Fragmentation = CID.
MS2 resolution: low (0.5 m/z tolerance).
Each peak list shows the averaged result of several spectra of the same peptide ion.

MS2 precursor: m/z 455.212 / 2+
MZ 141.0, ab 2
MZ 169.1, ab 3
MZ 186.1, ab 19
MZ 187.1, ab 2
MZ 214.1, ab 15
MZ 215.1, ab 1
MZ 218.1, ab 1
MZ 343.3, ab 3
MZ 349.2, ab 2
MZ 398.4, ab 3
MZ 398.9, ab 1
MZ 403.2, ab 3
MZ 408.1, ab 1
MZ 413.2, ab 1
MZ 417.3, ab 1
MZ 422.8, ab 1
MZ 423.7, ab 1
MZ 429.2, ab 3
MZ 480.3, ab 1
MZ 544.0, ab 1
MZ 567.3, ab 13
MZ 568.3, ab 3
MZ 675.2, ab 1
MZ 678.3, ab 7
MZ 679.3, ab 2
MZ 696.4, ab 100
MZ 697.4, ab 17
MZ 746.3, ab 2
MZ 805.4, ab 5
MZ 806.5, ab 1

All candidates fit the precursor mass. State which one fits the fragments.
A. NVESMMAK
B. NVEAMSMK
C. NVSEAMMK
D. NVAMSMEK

A - NVESMMAK.

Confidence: 99%
Labelled peaks:
a2	186.1
b2	214.1
b3	343.3
y7^2	398.4
y5	567.3
y5 M+1	568.3
y6-18	678.3
y6	696.4
y6 M+1	697.4
b7-17	746.3